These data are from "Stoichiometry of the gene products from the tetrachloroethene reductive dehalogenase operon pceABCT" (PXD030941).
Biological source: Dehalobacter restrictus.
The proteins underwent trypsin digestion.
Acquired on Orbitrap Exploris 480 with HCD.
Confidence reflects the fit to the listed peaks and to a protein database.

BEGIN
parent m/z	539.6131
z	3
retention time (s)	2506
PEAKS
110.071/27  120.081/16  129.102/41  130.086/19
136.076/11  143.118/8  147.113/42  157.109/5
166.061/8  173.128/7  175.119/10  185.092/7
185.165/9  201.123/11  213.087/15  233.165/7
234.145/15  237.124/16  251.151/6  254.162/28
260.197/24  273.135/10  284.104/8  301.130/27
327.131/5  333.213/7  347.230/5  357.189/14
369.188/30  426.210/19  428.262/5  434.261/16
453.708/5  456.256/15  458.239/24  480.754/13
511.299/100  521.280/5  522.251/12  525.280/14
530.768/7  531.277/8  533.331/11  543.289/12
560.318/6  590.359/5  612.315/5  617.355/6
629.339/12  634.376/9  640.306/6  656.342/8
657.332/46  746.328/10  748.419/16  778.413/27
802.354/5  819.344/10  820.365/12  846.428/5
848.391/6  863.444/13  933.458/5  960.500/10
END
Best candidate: RQ[+0.9840]AVSNPDNTVSSIK - 98%
Modified residues: deamidation on Q2
Theoretical neutral mass: 1615.8166 Da
Mass error: +0.6 ppm
Share of listed intensity explained: 39%
Bonds covered: 12 of 14
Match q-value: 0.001
Protein's organism: Dehalobacter restrictus
Measured neutral mass: 1615.817 Da
Order not shown by the fragments: R1-A3
Peak identities:
y1-H2O: 129.10
y1-NH3: 130.09
y1: 147.11
y2: 260.20
internal NPD: 327.13
y3: 347.23
b3: 357.19
a4: 428.26
y4: 434.26
b4: 456.26
y9(2+): 480.75
b5-H2O: 525.28
y5: 533.33
b5: 543.29
y6-NH3: 617.36
a6: 629.34
y6: 634.38
b6-NH3: 640.31
b6: 657.33
y7: 748.42
y8-NH3: 846.43
y8: 863.44
y9: 960.50